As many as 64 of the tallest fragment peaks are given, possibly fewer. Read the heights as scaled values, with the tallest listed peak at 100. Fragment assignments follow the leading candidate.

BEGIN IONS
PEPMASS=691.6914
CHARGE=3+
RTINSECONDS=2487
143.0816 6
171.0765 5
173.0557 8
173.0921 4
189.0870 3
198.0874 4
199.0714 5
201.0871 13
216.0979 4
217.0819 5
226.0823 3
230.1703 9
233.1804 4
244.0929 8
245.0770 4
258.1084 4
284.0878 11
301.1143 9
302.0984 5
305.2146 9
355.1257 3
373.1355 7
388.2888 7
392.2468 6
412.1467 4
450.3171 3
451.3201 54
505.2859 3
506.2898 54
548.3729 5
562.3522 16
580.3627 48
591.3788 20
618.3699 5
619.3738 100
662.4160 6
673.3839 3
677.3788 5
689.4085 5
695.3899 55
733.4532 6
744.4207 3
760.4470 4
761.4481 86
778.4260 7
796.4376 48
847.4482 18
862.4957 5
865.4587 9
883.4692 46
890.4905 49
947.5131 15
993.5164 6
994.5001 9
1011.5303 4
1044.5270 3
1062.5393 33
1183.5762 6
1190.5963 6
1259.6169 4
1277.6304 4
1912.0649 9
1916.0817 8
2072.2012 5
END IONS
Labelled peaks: 619.3738 is b(3), 761.4481 is b(5), 695.3899 is y(3), 506.2898 is b(2), 451.3201 is y(1), 890.4905 is b(6), 796.4376 is y(4), 580.3627 is y(2), 883.4692 is y(5), 1062.5393 is b(8), 591.3788 is a(3), 562.3522 is y(2)-H2O, 947.5131 is b(7), 201.0871 is AE internal, 284.0878 is EGD-H2O internal, 994.5001 is y(6)-NH3, 865.4587 is y(5)-H2O, 301.1143 is GDQ internal, 305.2146 is whole tag, 173.0557 is GD internal, 244.0929 is DQ internal, 373.1355 is AEGD internal, 778.4260 is y(4)-H2O, 1183.5762 is y(8), 1190.5963 is b(9), 733.4532 is a(5), 143.0816 is AA internal, 392.2468 is b(1), 993.5164 is y(6)-H2O, 677.3788 is y(3)-H2O, 171.0765 is ST-H2O internal, 862.4957 is a(6), 302.0984 is EGD internal, 217.0819 is TD internal, 199.0714 is TD-H2O internal, 1011.5303 is y(6), 258.1084 is AEG internal, 1259.6169 is b(10)-H2O, 198.0874 is QS-H2O internal, 1277.6304 is b(10), 216.0979 is QS internal, 173.0921 is AE-CO internal, 245.0770 is DE internal, 1044.5270 is b(8)-H2O, 189.0870 is ST internal, 673.3839 is b(4)-NH3, 744.4207 is b(5)-NH3
Suggested sequence: [TMTpro]-SNIAAEGDQSTDEK[TMTpro]
Confidence: almost certain
Chemical formula: C73[13C]14H143N19[15N]4O34
Explained intensity: 89%
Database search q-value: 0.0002
Protein match: Nuclear receptor coactivator 7 (Ncoa7, F1LWN1)
Precursor neutral mass: 2072.052 Da
Order not shown by the fragments: none

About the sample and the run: Origin (species): Rattus norvegicus. Recorded for this sample: material: hippocampus; time: young adult (8 weeks old at start); tmt mix: ethanol gavage and water gavage rats; fraction: 11. Digest: trypsin. The instrument was Q Exactive HF.